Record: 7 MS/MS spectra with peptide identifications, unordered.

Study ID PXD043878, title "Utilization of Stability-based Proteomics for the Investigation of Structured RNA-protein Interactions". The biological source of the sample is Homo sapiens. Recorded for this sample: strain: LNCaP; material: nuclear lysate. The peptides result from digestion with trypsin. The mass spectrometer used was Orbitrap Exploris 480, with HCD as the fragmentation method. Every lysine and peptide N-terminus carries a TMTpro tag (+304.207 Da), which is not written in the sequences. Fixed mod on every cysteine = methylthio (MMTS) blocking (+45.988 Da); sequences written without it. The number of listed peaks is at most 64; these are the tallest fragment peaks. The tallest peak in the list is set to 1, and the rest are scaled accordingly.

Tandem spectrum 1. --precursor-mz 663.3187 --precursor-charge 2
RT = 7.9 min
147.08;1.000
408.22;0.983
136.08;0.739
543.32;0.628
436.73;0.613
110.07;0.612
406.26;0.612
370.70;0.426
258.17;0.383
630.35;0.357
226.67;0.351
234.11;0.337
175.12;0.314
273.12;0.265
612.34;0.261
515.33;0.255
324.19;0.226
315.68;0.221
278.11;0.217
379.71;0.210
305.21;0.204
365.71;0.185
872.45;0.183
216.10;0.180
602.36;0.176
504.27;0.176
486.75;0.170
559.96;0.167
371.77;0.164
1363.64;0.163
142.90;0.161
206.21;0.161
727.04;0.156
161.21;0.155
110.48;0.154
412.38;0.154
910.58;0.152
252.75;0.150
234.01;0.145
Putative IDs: {"THSQGGYGSQ": 0.99}
Molecular formula: C49[13C]7H85N15[15N]2O20
Taxon: Homo sapiens
Order taken from the database: Q4-G5, Y7-G8
Matched peaks: 110.07 H immonium, 136.08 Y immonium, 147.08 y1+, 216.10 y2-H2O+, 234.11 y2+, 273.12 y3-H2O+, 278.11 internal GGY, 305.21 whole tag, 406.26 b1+, 408.22 b5++, 436.73 b6++, 515.33 a2+, 543.32 b2+, 602.36 a3+, 612.34 b3-H2O+, 630.35 b3+, 872.45 b6+

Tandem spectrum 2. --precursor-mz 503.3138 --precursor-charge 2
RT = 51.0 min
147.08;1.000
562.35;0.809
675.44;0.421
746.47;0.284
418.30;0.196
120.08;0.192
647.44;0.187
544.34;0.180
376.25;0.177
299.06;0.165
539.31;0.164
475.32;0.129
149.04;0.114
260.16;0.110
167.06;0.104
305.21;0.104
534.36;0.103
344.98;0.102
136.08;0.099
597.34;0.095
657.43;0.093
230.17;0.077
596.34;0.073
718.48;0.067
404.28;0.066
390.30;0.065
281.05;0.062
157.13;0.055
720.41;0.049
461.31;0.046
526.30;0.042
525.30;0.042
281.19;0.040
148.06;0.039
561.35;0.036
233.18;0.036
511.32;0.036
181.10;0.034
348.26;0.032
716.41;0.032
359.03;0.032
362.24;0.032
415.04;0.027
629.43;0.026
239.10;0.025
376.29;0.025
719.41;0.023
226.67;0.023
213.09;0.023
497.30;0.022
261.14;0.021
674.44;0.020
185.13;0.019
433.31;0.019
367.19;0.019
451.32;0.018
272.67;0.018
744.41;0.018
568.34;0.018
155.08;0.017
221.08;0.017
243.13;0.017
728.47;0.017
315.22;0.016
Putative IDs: {"LGSIAIQ": 0.98}
Molecular formula: C39[13C]7H81N9[15N]2O13
Taxon: Homo sapiens
Order taken from the database: none
Matched peaks: 147.08 y1+, 157.13 internal IA-CO, 185.13 internal IA, 243.13 y2-NH3+, 260.16 y2+, 305.21 whole tag, 390.30 a1+, 418.30 b1+, 475.32 b2+, 534.36 a3+, 544.34 b3-H2O+, 562.35 b3+, 647.44 a4+, 657.43 b4-H2O+, 675.44 b4+, 718.48 a5+, 728.47 b5-H2O+, 746.47 b5+

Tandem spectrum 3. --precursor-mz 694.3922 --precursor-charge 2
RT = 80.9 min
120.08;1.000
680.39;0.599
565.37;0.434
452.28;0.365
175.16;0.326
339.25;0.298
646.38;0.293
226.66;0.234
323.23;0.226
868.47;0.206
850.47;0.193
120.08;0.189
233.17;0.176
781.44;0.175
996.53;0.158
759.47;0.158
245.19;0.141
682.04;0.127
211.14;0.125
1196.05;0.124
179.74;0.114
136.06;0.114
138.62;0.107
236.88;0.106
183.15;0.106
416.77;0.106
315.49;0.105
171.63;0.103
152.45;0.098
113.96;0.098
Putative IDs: {"FIDTSQFIL": 0.99}
Molecular formula: C60[13C]7H103N11[15N]2O18
Taxon: Homo sapiens
Order taken from the database: none
Matched peaks: 120.08 F immonium, 245.19 y2+, 452.28 b1+, 565.37 b2+, 680.39 b3+, 781.44 b4+, 850.47 b5-H2O+, 868.47 b5+, 996.53 b6+

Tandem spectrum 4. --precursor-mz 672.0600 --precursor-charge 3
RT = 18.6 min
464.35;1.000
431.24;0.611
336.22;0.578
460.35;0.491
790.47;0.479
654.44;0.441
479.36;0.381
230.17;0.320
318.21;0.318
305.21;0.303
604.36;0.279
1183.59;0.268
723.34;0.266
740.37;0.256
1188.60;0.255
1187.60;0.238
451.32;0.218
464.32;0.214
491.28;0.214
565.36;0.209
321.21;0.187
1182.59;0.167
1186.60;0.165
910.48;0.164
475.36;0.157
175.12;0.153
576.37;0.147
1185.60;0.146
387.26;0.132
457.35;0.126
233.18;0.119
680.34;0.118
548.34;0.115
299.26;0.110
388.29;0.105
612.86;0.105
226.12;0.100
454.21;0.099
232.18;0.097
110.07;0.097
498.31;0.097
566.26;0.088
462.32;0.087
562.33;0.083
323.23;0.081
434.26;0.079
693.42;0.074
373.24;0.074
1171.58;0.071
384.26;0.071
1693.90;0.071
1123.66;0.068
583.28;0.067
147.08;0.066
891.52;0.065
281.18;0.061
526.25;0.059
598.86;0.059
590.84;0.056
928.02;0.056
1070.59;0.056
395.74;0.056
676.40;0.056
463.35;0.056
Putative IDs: {"KEEQTPQNK": 0.90}
Molecular formula: C69[13C]21H151N17[15N]6O27
Taxon: Homo sapiens
Order taken from the database: K1-E3
Matched peaks: 305.21 whole tag, 395.74 y4++, 451.32 y1+, 498.31 b3++, 548.34 y2-NH3+, 562.33 b4++, 565.36 y2+, 612.86 b5++, 676.40 y3-NH3+, 693.42 y3+, 790.47 y4+, 891.52 y5+, 1123.66 b4+

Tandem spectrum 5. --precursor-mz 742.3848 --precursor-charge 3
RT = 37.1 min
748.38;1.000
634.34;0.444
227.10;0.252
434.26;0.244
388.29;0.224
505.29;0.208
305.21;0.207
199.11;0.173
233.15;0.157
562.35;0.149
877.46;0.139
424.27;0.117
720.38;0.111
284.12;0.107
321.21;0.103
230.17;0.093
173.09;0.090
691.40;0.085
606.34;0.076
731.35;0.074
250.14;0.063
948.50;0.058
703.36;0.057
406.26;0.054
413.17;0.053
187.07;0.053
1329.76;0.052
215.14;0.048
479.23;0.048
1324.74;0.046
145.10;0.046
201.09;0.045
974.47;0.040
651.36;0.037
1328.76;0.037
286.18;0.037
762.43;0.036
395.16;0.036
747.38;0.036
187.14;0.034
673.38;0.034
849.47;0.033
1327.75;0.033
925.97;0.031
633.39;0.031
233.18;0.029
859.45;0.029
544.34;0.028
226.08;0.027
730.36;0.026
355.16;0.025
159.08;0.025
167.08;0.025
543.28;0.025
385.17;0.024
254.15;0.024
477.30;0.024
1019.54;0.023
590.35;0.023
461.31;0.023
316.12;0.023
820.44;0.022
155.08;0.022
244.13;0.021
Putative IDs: {"EAENPEGEEKEAATL": 0.99}
Molecular formula: C82[13C]14H155N19[15N]4O36
Taxon: Homo sapiens
Order taken from the database: P5-E6, G7-E11, T14-L15
Matched peaks: 145.10 internal AT-CO, 155.08 internal AT-H2O, 159.08 internal EG-CO, 173.09 internal AT, 187.07 internal EG, 199.11 internal PE-CO, 201.09 internal AE, 215.14 y2-H2O+, 227.10 internal PE, 233.15 y2+, 244.13 internal AAT, 284.12 internal PEG, 286.18 y3-H2O+, 305.21 whole tag, 316.12 internal EGE, 406.26 a1+, 413.17 internal PEGE, 434.26 b1+, 477.30 a2+, 505.29 b2+, 544.34 internal EK-H2O, 562.35 internal EK, 606.34 a3+, 633.39 internal KEA, 634.34 b3+, 673.38 internal EEK-H2O, 691.40 internal EEK, 720.38 a4+, 730.36 b4-H2O+, 731.35 b4-NH3+, 748.38 b4+, 762.43 internal EKEA, 820.44 internal EEKE, 925.97 b11++, 974.47 b6+

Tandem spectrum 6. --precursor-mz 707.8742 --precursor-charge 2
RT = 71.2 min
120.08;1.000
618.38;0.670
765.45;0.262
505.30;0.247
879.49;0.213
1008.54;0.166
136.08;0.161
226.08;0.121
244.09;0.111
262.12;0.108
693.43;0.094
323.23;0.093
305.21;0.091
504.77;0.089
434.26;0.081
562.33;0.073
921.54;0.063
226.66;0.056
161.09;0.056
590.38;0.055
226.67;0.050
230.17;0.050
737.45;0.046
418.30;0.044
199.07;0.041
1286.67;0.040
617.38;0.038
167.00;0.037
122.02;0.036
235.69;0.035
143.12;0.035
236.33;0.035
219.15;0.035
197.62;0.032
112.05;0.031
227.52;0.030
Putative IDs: {"EALFNEFVAA": 0.99}
Molecular formula: C60[13C]7H100N12[15N]2O19
Taxon: Homo sapiens
Order taken from the database: F7-V8
Matched peaks: 120.08 F immonium, 161.09 y2+, 226.08 internal NE-H2O, 244.09 internal NE, 262.12 internal FN, 305.21 whole tag, 434.26 b1+, 505.30 b2+, 590.38 a3+, 618.38 b3+, 737.45 a4+, 765.45 b4+, 879.49 b5+, 1008.54 b6+

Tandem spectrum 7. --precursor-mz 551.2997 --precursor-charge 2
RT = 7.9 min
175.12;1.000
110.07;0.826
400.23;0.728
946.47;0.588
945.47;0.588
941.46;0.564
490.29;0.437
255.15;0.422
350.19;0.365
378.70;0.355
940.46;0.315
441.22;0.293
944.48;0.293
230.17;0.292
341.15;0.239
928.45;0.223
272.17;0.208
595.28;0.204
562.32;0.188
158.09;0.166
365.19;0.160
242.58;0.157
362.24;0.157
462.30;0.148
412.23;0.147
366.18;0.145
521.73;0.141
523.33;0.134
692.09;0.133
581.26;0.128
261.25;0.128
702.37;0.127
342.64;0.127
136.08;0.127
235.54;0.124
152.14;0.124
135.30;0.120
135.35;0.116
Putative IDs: {"GQPDQPR": 0.98}
Molecular formula: C40[13C]7H77N13[15N]2O15
Taxon: Homo sapiens
Order taken from the database: P3-D4
Matched peaks: 158.09 y1-NH3+, 175.12 y1+, 255.15 y2-NH3+, 272.17 y2+, 341.15 internal QPD, 362.24 b1+, 400.23 y3+, 462.30 a2+, 490.29 b2+, 595.28 y5-NH3+, 702.37 b4+